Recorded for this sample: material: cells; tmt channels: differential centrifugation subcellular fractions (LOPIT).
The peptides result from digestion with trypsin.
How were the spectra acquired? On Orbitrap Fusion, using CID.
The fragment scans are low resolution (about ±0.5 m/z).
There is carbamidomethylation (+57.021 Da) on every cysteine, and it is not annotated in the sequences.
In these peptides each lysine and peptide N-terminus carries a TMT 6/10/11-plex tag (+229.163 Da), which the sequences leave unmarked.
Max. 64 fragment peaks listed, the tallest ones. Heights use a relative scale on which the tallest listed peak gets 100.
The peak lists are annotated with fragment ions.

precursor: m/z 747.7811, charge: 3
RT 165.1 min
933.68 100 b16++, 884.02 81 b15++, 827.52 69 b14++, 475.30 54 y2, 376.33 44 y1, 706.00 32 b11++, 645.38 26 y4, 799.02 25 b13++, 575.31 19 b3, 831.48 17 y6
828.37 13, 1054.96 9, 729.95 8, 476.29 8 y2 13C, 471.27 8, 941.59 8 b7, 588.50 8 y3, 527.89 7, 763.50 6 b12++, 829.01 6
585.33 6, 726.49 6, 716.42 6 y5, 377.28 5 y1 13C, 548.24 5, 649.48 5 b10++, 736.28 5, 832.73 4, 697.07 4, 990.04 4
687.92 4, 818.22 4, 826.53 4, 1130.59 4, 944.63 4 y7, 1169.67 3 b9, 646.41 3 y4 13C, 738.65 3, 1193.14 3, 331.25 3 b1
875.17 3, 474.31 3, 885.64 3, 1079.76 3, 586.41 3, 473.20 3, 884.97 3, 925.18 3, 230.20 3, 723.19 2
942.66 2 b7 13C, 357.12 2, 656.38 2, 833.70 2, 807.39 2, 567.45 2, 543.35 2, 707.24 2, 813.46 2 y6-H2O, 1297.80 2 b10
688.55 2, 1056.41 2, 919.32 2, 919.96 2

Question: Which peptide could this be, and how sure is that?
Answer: TPFPGVLLDQLDAGLVK
Reliability: near certain

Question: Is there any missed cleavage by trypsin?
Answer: None present.

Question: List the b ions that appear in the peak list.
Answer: b1, b3, b7, b9, b10, b11, b12, b13, b14, b15 and b16.

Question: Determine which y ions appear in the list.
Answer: y1, y2, y3, y4, y5, y6 and y7.